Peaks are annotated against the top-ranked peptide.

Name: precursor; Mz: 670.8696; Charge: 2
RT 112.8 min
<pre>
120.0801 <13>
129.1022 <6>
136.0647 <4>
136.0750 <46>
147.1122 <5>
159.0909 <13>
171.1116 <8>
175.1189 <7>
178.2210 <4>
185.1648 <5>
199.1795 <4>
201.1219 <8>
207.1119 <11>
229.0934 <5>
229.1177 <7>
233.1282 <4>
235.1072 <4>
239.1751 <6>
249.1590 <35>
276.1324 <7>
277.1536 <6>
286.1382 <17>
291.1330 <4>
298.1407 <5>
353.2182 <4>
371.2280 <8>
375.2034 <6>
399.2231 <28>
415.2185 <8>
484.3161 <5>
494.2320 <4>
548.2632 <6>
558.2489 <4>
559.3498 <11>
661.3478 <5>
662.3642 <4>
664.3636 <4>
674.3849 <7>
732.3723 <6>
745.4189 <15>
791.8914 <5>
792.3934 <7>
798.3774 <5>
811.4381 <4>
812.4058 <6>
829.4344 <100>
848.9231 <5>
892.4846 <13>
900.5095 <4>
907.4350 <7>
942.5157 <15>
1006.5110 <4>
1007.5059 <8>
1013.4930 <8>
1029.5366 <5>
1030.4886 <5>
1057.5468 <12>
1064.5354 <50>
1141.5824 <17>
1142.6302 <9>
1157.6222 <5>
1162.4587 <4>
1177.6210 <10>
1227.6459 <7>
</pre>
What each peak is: b2 at 171.1116 | y1 at 175.1189 | internal-GLD at 286.1382 | a4 at 371.2280 | b4 at 399.2231 | y7(2+) at 415.2185 | y4 at 548.2632 | y5 at 661.3478 | p-17(2+) at 662.3642 | y6 at 732.3723 | y7-17 at 812.4058 | y7 at 829.4344 | y8 at 942.5157 | y9 at 1057.5468 | y11 at 1227.6459
Suggested sequence: IGLDLPALNMQR
How sure: almost certain
Molecular formula: C58H101N17O17S; Precursor error: -2.7 ppm; Cleavages seen: 9 of 11; From protein: Myeloperoxidase (MPO, P05164); Observed mass: 1339.725 Da; Order not fixed by the main ion series: N9-Q11
Likely co-fragmented peptide: YLGDFADTLGLR, 2+, precursor 670.84. Ions: b2 at 277.1536 | y6 at 674.3849 | y7 at 745.4189 | y8 at 892.4846 | y10 at 1064.5354 | y11 at 1177.6210

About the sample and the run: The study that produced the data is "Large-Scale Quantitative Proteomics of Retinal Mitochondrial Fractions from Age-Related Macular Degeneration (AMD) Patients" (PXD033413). The sample under study is from Homo sapiens. Recorded for this sample: material: retinal pigment epithelium, organelle-enriched fraction; clinical group: no AMD (Minnesota Grading System stage 1). Protease used: trypsin. Tandem mass spectra were obtained on Orbitrap Fusion Lumos.